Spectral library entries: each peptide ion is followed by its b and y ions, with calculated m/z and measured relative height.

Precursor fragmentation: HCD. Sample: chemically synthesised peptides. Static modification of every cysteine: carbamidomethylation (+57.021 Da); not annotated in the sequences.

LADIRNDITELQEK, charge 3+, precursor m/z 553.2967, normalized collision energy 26
147.113	3	y1
185.128	21	b2
276.155	3	y2
300.155	5	b3
374.198	6	y6(2+)
399.709	18	b7(2+)
404.214	2	y3
456.251	4	b8(2+)
506.775	3	b9(2+)
517.298	9	y4
545.275	1	y9(2+)
571.296	2	b10(2+)
623.325	7	y10(2+)
646.341	12	y5
679.867	24	y11(2+)
737.381	100	y12(2+)
747.388	37	y6
772.899	66	y13(2+)
798.410	18	b7
860.472	3	y7
911.495	6	b8
1141.585	1	b10

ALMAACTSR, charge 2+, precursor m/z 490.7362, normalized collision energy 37
175.119	35	y1
185.128	37	b2
262.118	2	y4(2+)
262.151	12	y2
316.169	10	b3
363.199	13	y3
523.229	19	y4
594.266	58	y5
665.304	100	y6
796.344	92	y7

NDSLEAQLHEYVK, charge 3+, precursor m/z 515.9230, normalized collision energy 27
147.113	15	y1
230.077	44	b2
246.181	4	y2
317.109	6	b3
338.177	2	y5(2+)
394.719	4	y6(2+)
409.245	5	y3
458.748	6	y7(2+)
494.267	60	y8(2+)
538.287	9	y4
558.788	78	y9(2+)
615.330	55	y10(2+)
658.846	100	y11(2+)
675.346	18	y5
716.359	34	y12(2+)
788.430	13	y6
871.416	2	b8
916.489	9	y7
987.526	11	y8
1116.568	8	y9